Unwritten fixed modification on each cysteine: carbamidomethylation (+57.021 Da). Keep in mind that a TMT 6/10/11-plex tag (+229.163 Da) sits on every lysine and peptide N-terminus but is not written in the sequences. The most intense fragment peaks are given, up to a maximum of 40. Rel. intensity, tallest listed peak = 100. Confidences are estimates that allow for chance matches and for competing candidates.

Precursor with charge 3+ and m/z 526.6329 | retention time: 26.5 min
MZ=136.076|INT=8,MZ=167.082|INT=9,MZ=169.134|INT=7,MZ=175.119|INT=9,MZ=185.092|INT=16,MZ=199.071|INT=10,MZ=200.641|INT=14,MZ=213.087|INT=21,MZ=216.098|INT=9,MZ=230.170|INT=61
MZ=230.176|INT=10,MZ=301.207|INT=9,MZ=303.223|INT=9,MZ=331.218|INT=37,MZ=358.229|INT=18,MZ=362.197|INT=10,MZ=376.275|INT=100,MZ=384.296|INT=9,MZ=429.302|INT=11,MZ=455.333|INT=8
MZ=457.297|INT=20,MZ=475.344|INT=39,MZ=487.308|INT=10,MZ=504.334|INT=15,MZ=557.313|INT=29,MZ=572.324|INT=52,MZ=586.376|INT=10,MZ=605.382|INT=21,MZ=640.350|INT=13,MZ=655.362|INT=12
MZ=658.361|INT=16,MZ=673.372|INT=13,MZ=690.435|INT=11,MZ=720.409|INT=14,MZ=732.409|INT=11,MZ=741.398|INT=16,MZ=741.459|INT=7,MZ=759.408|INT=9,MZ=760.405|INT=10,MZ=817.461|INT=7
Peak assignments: 216.10 = internal SQ; 230.17 = tag ion; 303.22 = a1; 331.22 = b1; 376.28 = y1; 475.34 = y2; 557.31 = b3; 586.38 = y3-NH3; 640.35 = b4-H2O; 658.36 = b4; 690.44 = y4; 741.40 = b5-H2O; 759.41 = b5
Peptide matches:
1. TPETTESQVK - 99%
Elemental formula: C62[13C]8H118N14[15N]2O24
Error: +3.5 ppm
Source protein: TATA element modulatory factor (TMF1, P82094)
Residues: 144-153
Protein's organism: Homo sapiens
Precursor neutral mass: 1576.877 Da
Order not fixed by the main ion series: P2-E3, S7-Q8

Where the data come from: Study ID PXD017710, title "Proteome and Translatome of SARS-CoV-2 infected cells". The sample was obtained from Homo sapiens. Conditions of this sample: run type: fraction series; material: cells; fraction: 2. Cleaved with trypsin. Mass spectrometer Q Exactive HF, fragmentation HCD.